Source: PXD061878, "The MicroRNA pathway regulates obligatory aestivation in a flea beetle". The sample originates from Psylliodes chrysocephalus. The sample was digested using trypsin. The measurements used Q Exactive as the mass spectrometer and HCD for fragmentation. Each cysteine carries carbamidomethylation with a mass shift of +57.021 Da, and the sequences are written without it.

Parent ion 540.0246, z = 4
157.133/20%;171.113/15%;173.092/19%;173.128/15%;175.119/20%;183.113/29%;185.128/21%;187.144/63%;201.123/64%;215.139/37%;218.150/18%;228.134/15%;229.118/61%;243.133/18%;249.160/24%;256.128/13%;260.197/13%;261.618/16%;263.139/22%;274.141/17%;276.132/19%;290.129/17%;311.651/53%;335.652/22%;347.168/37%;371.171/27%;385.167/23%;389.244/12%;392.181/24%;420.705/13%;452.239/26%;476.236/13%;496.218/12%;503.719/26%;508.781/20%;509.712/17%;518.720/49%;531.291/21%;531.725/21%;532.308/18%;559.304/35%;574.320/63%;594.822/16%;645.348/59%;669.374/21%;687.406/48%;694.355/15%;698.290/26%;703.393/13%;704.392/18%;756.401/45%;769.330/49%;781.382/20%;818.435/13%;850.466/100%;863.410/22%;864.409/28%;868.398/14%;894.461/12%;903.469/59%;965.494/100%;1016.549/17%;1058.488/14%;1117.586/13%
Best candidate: HKDDMAAVTATIFSHSQVAK
Probability: 99%
Mods: none | Elemental formula: C93H149N27O30S | Theoretical neutral mass: 2156.0684 Da | Precursor error: +0.4 ppm | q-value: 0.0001 | Protein: Acetyl-CoA carboxylase (PSYICH_LOCUS350, A0A9P0CJ11) | Residues: 1090-1109 | Species: Psylliodes chrysocephalus | Residues the ladder does not order: H1-D4, M5-A6, S16-V18, A19-K20
Fragment assignments: y(2) +AK (218.150) | y(5) +SQV (532.308) | y(6) +H (669.374) | y(7) +S (756.401) | y(8) +F (903.469) | y(8) 2+ (452.239) | y(9) +I (1016.549) | y(9) 2+ (508.781) | y(10) 2+ +T (559.304) | y(11) 2+ +A (594.822) | y(12) 2+ +T (645.348) | b(4) (496.218) | b(6) +MA (698.290) | b(7) +A (769.330) | b(7) 2+ (385.167) | b(8) +V (868.398) | y(2)-NH3 (201.123) | TAT-H2O internal (256.128) | TAT internal (274.141)